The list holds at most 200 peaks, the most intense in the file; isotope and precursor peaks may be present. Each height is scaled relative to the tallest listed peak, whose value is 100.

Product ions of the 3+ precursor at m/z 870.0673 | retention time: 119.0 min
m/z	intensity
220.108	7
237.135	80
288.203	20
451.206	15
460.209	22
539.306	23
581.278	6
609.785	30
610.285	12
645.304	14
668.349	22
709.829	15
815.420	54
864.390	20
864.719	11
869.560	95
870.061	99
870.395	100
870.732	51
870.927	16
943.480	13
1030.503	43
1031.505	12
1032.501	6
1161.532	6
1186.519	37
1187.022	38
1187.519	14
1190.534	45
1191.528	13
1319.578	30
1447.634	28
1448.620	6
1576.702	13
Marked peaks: y2 288.203, y4 539.306, y5 668.349, y6 815.420, y7 943.480, y8 1030.503, y9 1190.534, y10 1319.578, y12 1447.634, y13 1576.702, y20^2 1186.519, b2 237.135, b8^2 460.209, b10 1161.532, b10^2 581.278, b11^2 609.785, b12^2 645.304, b13^2 709.829, b8-18^2 451.206, parent-17^3 864.390, parent^3 870.061, b11^2+i 610.285, parent-17^3+i 864.719, parent^3+i 870.395, parent^3+2i 870.732, y8+i 1031.505, y8+2i 1032.501, y20^2+i 1187.022, y20^2+2i 1187.519, y9+i 1191.528
Interpretation: VHNSGHWTIEGAEC[Carbamidomethyl]SQFENHLR (90%)
Modifications: carbamidomethylation on C14
Chemical formula: C111H162N36O36S
Calculated monoisotopic mass: 2607.1673 Da
Precursor mass error: +4.9 ppm
Explained intensity: 88%
Bond coverage: 13 of 21
Precursor neutral mass: 2607.180 Da

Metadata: The origin of the sample is Pseudomonas putida KT2440. The sample: strain: PaW85 (KT2440 isogenic); material: whole cells; genotype: rluA deletion; medium: M9 glucose + casamino acids; time: mid-log phase. Cleaved with trypsin. Measurements were performed with LTQ Orbitrap XL as the instrument.